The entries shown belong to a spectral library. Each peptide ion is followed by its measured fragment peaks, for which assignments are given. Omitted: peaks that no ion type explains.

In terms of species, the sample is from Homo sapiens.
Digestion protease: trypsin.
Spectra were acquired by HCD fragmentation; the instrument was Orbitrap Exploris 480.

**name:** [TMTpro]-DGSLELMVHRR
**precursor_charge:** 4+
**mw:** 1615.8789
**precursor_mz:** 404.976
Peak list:
• 305.21: 100 "tag ion"
• 175.12: 38 "y1"
• 110.07: 34 "immonium H"
• 564.30: 21 "b3"
• 477.26: 19 "b2"
• 420.24: 18 "b1"
• 215.14: 16 "internal LE-CO"
• 546.28: 16 "b3-H2O"
• 470.76: 15 "y7++"
• 243.13: 11 "internal LE"
• 536.30: 10 "a3"
• 550.32: 10 "y4-NH3"
• 451.25: 10 "y3-NH3"
• 681.36: 9 "y5-NH3"
• 349.70: 8 "y5++"
• 461.76: 8 "y7-H2O++"
• 112.09: 8 "immonium R-NH3"
• 158.09: 5 "y1-NH3"
• 284.18: 5 "y4++"
• 527.30: 4 "y8++"
• 314.19: 3 "y2-NH3"
• 234.64: 3 "y3++"
• 468.28: 3 "y3"
• 341.18: 3 "y5-NH3++"
• 397.73: 3 "y6-NH3++"
• 157.11: 3 "y1-H2O"
• 449.27: 3 "a2"
• 294.17: 2 "internal HR"
Est. probability: 0.99

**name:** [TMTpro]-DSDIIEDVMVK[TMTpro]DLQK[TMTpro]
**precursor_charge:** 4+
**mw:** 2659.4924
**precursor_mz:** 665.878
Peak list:
• 735.38: 100 "b4"
• 622.30: 87 "b3"
• 451.32: 31 "y1"
• 579.38: 24 "y2"
• 1092.54: 24 "b7"
• 848.47: 20 "b5"
• 305.21: 16 "tag ion"
• 548.34: 11 "internal K[TMTpro]D"
• 358.16: 11 "internal IED"
• 647.40: 10 "internal VK[TMTpro]D"
• 778.44: 10 "internal MVK[TMTpro]D"
• 620.40: 9 "y5++"
• 562.35: 8 "y2-NH3"
• 245.08: 8 "internal ED"
• 707.39: 7 "a4"
• 807.49: 7 "y4"
• 692.46: 6 "y3"
• 243.13: 6 "internal IE"
• 735.45: 6 "y7++"
• 669.93: 5 "y6++"
• 420.24: 5 "b1"
• 187.11: 5 "internal DV-CO"
• 977.51: 5 "b6"
• 663.42: 5 "internal MVK[TMTpro]"
• 489.26: 4 "b2-H2O"
• 227.07: 4 "internal ED-H2O"
• 561.37: 3 "y2-H2O"
• 532.38: 3 "internal VK[TMTpro]"
• 507.27: 3 "b2"
• 1191.61: 3 "b8"
• 661.42: 3 "y6-NH3++"
• 215.14: 3 "internal IE-CO"
• 215.10: 2 "internal DV"
• 784.99: 2 "y8++"
Est. probability: 0.99

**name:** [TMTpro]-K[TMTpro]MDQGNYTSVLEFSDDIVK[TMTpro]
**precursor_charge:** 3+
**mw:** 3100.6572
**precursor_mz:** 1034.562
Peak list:
• 451.32: 100 "y1"
• 136.08: 80 "immonium Y"
• 305.21: 54 "tag ion"
• 120.08: 52 "immonium F"
• 550.39: 34 "y2"
• 641.86: 25 "b6++"
• 808.42: 23 "b9-H2O++"
• 817.43: 22 "b9++"
• 492.30: 16 "b3++"
• 663.47: 14 "y3"
• 773.91: 13 "b8++"
• 723.39: 12 "b7++"
• 778.50: 11 "y4"
Est. probability: 0.99